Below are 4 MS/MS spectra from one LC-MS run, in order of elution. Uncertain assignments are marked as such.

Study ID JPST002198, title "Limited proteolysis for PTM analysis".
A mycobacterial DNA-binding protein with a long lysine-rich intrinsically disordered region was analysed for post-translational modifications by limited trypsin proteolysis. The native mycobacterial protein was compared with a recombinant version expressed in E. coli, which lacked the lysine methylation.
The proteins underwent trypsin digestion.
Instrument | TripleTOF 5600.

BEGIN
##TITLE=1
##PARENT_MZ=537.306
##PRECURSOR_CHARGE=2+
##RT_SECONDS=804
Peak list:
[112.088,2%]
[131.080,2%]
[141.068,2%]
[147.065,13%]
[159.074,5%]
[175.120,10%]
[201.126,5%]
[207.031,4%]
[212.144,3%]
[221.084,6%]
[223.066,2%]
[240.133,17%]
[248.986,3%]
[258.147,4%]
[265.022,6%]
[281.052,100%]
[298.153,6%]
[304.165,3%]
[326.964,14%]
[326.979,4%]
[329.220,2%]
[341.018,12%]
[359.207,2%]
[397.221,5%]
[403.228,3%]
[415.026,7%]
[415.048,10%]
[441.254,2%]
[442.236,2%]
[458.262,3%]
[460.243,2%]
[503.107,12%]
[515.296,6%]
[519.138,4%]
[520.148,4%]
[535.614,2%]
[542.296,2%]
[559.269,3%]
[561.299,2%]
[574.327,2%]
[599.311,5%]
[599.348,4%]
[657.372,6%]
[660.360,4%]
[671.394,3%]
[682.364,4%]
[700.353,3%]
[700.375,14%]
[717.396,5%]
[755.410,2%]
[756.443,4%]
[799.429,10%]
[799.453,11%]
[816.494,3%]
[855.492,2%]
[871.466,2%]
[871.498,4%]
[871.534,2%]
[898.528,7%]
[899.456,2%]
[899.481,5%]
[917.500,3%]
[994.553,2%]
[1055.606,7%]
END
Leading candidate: GTVVTGRVER, probability 90%
Modifications: none
Share of listed intensity explained: 26%
Backbone bonds with an ion: 7 of 9
Marked peaks: {"y1": 175.120, "y2": 304.165, "y3": 403.228, "y6": 717.396, "y6^2+": 359.207, "b2": 159.074, "b3": 258.147, "b5": 458.262, "b7": 671.394, "b9": 899.481, "y4-17": 542.296, "y6-17": 700.375, "y7-17": 799.453, "y8-17": 898.528, "b2-18": 141.068, "b3-18": 240.133, "b9-18^2+": 441.254, "a2": 131.080, "a9": 871.498, "R-17 immonium": 112.088}

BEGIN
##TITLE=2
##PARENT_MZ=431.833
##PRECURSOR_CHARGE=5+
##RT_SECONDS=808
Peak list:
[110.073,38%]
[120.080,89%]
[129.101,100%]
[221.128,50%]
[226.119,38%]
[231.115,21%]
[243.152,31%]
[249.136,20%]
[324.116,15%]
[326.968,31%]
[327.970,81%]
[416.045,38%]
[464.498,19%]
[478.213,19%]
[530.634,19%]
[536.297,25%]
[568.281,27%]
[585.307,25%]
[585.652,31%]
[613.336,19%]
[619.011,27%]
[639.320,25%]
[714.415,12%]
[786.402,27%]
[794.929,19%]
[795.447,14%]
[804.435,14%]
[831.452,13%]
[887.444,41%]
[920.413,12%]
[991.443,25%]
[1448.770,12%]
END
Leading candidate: none found

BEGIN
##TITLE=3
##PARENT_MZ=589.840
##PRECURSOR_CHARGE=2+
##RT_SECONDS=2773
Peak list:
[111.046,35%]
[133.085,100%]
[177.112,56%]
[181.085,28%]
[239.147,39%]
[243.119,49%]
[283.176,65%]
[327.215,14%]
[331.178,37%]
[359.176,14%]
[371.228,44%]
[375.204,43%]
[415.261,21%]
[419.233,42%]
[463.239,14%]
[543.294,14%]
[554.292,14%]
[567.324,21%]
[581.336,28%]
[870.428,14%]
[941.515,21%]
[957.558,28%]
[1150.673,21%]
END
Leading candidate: unknown

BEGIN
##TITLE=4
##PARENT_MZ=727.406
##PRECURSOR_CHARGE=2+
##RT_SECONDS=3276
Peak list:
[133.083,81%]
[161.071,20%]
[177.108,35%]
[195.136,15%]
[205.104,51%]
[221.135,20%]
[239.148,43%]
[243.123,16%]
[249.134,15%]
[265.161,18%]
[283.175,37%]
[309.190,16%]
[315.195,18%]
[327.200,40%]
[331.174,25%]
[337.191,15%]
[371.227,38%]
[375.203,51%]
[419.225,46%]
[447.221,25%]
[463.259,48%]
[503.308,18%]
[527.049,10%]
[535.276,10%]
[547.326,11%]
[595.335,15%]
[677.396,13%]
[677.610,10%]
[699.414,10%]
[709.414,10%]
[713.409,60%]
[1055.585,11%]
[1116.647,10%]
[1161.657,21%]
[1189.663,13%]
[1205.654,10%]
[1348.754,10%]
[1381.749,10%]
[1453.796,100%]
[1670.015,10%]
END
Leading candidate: unidentified